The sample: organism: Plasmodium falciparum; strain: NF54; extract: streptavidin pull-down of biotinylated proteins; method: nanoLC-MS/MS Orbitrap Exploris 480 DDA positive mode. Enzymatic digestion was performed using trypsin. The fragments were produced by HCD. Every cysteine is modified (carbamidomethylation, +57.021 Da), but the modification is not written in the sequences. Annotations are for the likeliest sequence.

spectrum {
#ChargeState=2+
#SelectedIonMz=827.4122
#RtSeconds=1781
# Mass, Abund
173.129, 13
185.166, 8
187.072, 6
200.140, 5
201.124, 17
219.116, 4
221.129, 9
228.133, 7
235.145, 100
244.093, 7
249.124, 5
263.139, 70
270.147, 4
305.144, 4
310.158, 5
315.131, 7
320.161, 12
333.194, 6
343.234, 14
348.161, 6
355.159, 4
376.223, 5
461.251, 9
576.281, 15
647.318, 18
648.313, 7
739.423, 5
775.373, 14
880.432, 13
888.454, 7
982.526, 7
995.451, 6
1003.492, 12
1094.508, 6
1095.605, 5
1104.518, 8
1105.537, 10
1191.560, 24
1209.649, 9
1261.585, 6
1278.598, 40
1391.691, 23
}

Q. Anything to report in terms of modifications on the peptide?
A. No, there is none to report.

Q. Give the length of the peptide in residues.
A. Residues: 14.

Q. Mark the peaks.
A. 235.145 -> a2 | 263.139 -> b2 | 1278.598 -> y11 | 1191.560 -> y10 | 1391.691 -> y12 | 647.318 -> y5 | 201.124 -> internal-LS | 576.281 -> y4 | 775.373 -> y6 | 173.129 -> internal-LS-CO | 1003.492 -> y8 | 461.251 -> y3 | 1104.518 -> y9 | 888.454 -> y7 | 315.131 -> internal-QAD | 244.093 -> internal-DQ | 1261.585 -> y11-NH3 | 187.072 -> internal-AD | 333.194 -> y2 | 376.223 -> b3

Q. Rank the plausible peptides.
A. YVLSSTDLQADQWK, 0.99